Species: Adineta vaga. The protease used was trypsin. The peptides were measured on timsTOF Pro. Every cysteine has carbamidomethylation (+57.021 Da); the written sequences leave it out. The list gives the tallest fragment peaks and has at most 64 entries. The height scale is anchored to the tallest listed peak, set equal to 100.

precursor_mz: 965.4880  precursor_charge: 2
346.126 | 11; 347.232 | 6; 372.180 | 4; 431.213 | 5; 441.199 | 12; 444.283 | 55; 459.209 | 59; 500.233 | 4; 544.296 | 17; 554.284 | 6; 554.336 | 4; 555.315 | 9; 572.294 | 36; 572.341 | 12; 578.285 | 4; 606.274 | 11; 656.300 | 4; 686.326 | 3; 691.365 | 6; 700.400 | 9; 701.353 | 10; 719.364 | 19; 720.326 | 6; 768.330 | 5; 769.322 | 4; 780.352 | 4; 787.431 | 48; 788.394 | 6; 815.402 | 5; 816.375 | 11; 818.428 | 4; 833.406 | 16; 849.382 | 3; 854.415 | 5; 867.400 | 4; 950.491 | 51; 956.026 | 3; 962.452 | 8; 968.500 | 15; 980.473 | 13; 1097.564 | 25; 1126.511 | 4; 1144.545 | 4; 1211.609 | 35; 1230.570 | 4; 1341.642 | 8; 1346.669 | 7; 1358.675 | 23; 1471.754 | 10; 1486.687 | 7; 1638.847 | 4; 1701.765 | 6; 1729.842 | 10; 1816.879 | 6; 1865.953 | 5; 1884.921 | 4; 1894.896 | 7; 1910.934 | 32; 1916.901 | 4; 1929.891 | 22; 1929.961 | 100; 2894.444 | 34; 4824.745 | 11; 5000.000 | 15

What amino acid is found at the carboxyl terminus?
Residue: lysine (K).

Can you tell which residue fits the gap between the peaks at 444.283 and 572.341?
Observed difference: 128.058. Matching residue: glutamine (Q). Residue mass: 128.059.

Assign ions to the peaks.
prec at 1929.96, b4 at 459.21, y4 at 444.28, y8 at 950.49, y7 at 787.43, b5 at 572.29, y10 at 1211.61, y9 at 1097.56, y11 at 1358.68, b6 at 719.36, a5 at 544.30, b7 at 833.41, b8 at 980.47, y5 at 572.34, b4-18 at 441.20, int(SEE) at 346.13, b7-17 at 816.38, y14 at 1729.84, y12 at 1471.75, b6-18 at 701.35, y6 at 700.40, y5-17 at 555.32, y11-17 at 1341.64, b12 at 1486.69, a6 at 691.37, b5-18 at 554.28, y3 at 347.23, y15 at 1816.88, a4 at 431.21, b7-18 at 815.40, y5-18 at 554.34, b9-17 at 1126.51, b10 at 1230.57

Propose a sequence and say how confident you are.
LSEEIFNFYSQQPSIK
Reliability: 0.99
Alternatives: none close

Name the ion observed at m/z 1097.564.
m/z 1097.564, ion y9, the last 9 residues (FYSQQPSIK), charge 1+.

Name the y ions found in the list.
y3, y4, y5, y6, y7, y8, y9, y10, y11, y12, y14 and y15.

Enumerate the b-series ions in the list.
b4, b5, b6, b7, b8, b10 and b12.